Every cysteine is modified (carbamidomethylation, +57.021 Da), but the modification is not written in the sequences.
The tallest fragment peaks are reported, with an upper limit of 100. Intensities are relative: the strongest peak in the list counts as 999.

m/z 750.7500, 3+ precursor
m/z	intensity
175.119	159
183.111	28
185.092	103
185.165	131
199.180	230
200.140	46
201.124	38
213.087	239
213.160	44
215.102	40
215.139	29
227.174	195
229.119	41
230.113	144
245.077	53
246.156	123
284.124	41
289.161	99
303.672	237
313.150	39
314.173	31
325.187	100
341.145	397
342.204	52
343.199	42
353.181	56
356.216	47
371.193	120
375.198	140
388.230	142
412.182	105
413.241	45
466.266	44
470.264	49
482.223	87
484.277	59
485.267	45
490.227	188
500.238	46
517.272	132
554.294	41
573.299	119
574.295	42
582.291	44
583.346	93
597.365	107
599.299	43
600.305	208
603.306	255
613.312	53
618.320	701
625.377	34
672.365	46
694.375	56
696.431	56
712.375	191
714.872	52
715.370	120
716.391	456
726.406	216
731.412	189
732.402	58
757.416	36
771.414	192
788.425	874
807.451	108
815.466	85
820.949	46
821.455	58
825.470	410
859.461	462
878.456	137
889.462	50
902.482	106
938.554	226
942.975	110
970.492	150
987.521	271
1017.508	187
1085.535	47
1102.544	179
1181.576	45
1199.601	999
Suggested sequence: LLEAGLEVLIPDQAGITEVNR
ID confidence: 99%
Modified residues: none | Molecular formula: C99H168N26O33 | Monoisotopic mass: 2249.2267 Da | Precursor mass error: +0.6 ppm | Explained intensity: 61% | Cleavages seen: 17 of 20 | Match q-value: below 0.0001 | Stretches of unproven order: A4-G5, G15-I16
Explained peaks: y1 = 175.119 | int(PD-CO) = 185.092 | int(VL-CO) = 185.165 | a2 = 199.180 | int(EV-CO) = 201.124 | int(PD) = 213.087 | int(VL) = 213.160 | int(IT) = 215.139 | b2 = 227.174 | int(EV) = 229.119 | y2 = 289.161 | int(LEA) = 314.173 | int(PDQ) = 341.145 | int(LEV) = 342.204 | int(AGIT) = 343.199 | b3 = 356.216 | int(LEAG) = 371.193 | y3 = 388.230 | int(PDQA) = 412.182 | b5-H2O = 466.266 | b5 = 484.277 | y4 = 517.272 | int(PDQAGI) = 582.291 | b6 = 597.365 | y11(2+) = 600.305 | y5 = 618.320 | b7 = 726.406 | y7 = 788.425 | b8 = 825.470 | y8 = 859.461 | b9 = 938.554 | y9-NH3 = 970.492 | y9 = 987.521 | y10 = 1102.544 | y11 = 1199.601
Likely also present: KENMVQRPLNFALVDEVDSVLIDEAR (4+), giving y2 = 246.156 | y3 = 375.198 | y4 = 490.227 | y5 = 603.306 | y6 = 716.391 | y7 = 815.466

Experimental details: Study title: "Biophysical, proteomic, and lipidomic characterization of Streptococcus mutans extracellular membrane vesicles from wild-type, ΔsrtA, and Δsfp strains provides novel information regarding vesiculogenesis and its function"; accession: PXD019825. Material from Streptococcus mutans serotype C was analysed. Experimental condition: material: cytoplasmic membrane; medium: Terleckyj defined medium; genotype: wild type. Proteolysis: trypsin. Tandem mass spectra were obtained on Q Exactive HF.